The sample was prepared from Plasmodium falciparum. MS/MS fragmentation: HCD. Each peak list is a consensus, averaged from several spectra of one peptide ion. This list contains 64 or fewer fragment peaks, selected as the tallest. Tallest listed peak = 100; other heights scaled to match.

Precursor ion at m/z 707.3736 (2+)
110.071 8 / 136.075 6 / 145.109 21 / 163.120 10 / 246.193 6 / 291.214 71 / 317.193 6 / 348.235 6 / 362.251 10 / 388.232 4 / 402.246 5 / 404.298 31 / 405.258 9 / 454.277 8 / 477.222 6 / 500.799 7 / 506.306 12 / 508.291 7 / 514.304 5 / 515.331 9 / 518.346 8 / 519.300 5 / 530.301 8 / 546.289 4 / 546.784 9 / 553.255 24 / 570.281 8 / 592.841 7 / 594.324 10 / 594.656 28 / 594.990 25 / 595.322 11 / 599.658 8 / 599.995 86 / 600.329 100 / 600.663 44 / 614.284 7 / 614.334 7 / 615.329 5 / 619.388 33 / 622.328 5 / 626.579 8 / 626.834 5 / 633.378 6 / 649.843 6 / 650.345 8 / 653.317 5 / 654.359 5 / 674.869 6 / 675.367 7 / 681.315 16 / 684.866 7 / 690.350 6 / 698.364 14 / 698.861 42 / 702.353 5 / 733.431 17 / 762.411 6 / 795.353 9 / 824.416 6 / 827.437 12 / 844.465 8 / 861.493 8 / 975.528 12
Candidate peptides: {"(+144.10)-MYNQNSQIK(+144.10)": "confident, 99%"}
Modified residues: an iTRAQ 4-plex tag on the N-terminus and an iTRAQ 4-plex tag on K9 | Cleavages seen: 6 of 8 | Residues whose order the peaks leave open: M1-Y2, S6-Q7
Fragment annotation:
136.075,imm. Y
145.109,intact tag
291.214,y1
404.298,y2
515.331,y3-NH3
553.255,b3
619.388,y4
653.317,a4
681.315,b4
698.364,precursor-H2O(2+)
698.861,precursor-NH3(2+)
733.431,y5
795.353,b5
844.465,y6-NH3
861.493,y6
975.528,y7